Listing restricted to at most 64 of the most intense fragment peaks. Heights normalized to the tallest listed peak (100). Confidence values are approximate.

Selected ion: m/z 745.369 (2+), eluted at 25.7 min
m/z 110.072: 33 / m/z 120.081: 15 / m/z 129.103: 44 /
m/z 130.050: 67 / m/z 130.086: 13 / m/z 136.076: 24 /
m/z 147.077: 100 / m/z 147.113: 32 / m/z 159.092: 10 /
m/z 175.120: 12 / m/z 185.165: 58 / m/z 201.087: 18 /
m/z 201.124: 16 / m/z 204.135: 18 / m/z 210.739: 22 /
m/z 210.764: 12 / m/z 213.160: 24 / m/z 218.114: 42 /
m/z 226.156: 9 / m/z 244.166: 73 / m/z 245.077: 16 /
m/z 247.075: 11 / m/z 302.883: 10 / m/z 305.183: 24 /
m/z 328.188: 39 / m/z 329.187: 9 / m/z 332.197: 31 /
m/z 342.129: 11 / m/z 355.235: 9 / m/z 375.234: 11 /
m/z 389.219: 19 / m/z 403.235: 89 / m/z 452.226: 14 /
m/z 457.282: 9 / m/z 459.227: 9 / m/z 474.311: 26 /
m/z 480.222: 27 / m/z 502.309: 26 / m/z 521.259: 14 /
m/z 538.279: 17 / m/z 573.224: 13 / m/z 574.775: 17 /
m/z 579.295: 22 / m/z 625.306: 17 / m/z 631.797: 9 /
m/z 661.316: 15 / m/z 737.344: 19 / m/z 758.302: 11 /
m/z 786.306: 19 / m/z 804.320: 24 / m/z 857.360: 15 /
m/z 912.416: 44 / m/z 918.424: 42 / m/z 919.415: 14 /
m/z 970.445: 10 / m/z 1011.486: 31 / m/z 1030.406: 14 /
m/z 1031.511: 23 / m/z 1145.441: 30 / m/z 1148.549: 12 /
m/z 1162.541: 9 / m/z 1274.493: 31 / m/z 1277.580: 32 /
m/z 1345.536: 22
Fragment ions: [(147.113, "y1"), (661.316, "y6"), (918.424, "y8"), (1031.511, "y9"), (1162.541, "y10"), (1277.580, "y11"), (213.160, "b2"), (328.188, "b3"), (459.227, "b4"), (129.103, "y1-H2O"), (130.086, "y1-NH3"), (185.165, "a2")]
ID: IVDMIEQNGDVEK (0.99)
Modified residues: none
Intensity explained: 22%
Backbone bonds with an ion: 6 of 12
Source protein: Sulfotransferase 1C2 (SULT1C2, O00338)
Location: 58-70
Species: Homo sapiens
Precursor neutral mass: 1488.723 Da
Termini: one end was not made by the enzyme

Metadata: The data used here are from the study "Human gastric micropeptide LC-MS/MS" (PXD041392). In terms of species, the sample is from Homo sapiens. Protein digestion was performed with trypsin. Fragment spectra were generated by HCD and measured on Orbitrap Fusion Lumos.